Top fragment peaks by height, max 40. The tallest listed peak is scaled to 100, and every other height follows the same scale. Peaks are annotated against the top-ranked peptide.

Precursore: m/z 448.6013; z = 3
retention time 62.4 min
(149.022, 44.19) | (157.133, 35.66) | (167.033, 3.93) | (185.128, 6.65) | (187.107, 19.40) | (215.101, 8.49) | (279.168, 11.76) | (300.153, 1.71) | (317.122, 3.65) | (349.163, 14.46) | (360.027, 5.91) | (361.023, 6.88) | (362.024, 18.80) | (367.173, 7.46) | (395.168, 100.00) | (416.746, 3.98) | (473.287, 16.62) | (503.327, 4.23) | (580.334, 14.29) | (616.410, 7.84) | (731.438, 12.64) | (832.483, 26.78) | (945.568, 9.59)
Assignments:
ion	m/z
y4	503.33
y5 +L	616.41
y6 +D	731.44
y7 +T	832.48
y7^2+	416.75
y8 +L	945.57
y8^2+	473.29
y10^2+ +DV	580.33
b2 +AL	185.13
b3 +D	300.15
a2	157.13
Likeliest peptide: ALDVLTDLTKVR
Certainty: 0.99
PTMs: none
Elemental formula: C59H106N16O19
Backbone bonds with an ion: 7 of 11
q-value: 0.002
Measured neutral mass: 1342.782 Da
Order not shown by the fragments: A1-L2, T9-R12

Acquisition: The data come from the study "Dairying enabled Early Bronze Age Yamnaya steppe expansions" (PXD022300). Conditions of this sample: organism: Homo sapiens; material: dental calculus (ancient). Cleavage enzyme: trypsin. Mass spectrometer used: Q Exactive HF.